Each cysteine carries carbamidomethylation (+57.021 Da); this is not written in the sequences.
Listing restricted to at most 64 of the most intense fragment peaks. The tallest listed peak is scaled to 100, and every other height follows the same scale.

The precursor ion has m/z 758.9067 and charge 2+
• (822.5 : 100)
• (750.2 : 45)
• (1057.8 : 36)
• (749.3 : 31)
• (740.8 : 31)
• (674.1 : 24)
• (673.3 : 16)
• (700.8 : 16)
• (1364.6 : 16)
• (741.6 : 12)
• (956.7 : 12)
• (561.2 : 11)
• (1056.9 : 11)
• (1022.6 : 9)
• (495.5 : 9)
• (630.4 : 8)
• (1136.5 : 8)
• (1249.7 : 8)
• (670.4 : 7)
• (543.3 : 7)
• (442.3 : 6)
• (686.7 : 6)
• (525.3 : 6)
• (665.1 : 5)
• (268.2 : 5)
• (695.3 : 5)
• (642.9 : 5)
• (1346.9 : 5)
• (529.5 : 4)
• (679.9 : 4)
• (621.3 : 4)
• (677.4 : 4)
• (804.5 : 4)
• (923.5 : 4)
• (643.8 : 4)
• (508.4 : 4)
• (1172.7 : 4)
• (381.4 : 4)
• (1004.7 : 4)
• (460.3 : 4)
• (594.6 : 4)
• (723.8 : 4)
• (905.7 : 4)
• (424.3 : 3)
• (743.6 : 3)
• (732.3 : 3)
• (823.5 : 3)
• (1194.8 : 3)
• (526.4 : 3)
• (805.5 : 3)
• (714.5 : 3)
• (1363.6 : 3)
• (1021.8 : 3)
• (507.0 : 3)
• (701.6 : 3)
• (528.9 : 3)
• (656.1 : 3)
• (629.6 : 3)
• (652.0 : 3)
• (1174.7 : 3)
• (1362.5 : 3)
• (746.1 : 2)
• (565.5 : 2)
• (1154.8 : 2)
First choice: GLSSDTK(+6)PMVNLDK(+6) [99%]
Mods: a heavy SILAC label on K7 and a heavy SILAC label on K14
Elemental formula: C51[13C]12H109N17O23S
Share of listed intensity explained: 61%
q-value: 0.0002
Peak identities:
268.2 → y2+
381.4 → y3+
442.3 → b5-H2O+
460.3 → b5+
495.5 → y4+
529.5 → y9++
543.3 → b6-H2O+
561.2 → b6+
594.6 → y5+
630.4 → y11++
674.1 → y12++
677.4 → b7-H2O+
695.3 → b7+
750.2 → p-H2O++
804.5 → y7-H2O+
822.5 → y7+
823.5 → y7+ isotope
923.5 → b9+
956.7 → y8+
1004.7 → b10-H2O+
1022.6 → b10+
1057.8 → y9+
1136.5 → b11+
1154.8 → y10-H2O+
1172.7 → y10+
1249.7 → b12+
1364.6 → b13+

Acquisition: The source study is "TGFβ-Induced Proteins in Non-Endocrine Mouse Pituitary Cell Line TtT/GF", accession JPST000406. Taxon: Mus musculus. Protease for the digest: trypsin. Which instrument? LTQ Orbitrap. Expect fragment mass errors of up to 0.5 m/z.